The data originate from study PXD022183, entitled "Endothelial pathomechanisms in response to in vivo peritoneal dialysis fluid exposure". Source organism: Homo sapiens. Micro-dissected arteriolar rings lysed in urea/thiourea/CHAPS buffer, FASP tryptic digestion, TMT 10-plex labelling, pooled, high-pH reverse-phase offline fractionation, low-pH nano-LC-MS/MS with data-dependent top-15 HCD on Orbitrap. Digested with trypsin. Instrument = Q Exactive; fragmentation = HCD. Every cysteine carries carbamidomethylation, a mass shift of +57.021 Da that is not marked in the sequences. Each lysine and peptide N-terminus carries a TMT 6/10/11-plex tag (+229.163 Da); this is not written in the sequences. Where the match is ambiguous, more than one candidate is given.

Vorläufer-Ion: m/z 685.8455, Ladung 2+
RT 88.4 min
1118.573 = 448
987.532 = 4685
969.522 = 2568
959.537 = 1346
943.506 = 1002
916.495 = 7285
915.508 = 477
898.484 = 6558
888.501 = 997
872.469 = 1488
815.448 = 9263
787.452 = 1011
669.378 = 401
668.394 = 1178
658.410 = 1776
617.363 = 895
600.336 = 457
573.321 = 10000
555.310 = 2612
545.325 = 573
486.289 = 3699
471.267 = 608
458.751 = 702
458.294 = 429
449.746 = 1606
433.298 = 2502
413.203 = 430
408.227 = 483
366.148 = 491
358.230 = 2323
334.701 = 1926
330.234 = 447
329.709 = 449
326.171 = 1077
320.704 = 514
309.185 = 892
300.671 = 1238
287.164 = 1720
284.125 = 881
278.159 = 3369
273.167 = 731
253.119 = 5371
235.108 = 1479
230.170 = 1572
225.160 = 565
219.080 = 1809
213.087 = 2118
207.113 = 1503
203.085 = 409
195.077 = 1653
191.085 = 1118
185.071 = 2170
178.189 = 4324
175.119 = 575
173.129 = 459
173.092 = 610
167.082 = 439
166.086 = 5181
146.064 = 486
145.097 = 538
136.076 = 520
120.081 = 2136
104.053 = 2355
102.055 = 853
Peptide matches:
1. QQSLETAMSF [99%]
PTMs: only the fixed ones; Chemical formula: C56[13C]4H96N13[15N]O20S; Calculated mass: 1369.6751 Da; Bonds covered: 8 of 9; Precursor neutral mass: 1369.676 Da
Identified fragments:
b3	573.321
b5	815.448
b6	916.495
b6-H2O	898.484
y2	253.119
y1	166.086
b7	987.532
b2	486.289
b3-H2O	555.310
b7-H2O	969.522
M immonium	104.053
b1	358.230
F immonium	120.081
int. MS	219.080
intact tag	230.170
y2-H2O	235.108
a7	959.537
b4-H2O	668.394
int. MS-CO	191.085
a5	787.452
a6	888.501
E immonium	102.055
int. TA	173.092
a3	545.325
int. TA-CO	145.097
y3-H2O	366.148
b8	1118.573
a1	330.234
a2	458.294
int. AM	203.085
b4-NH3	669.378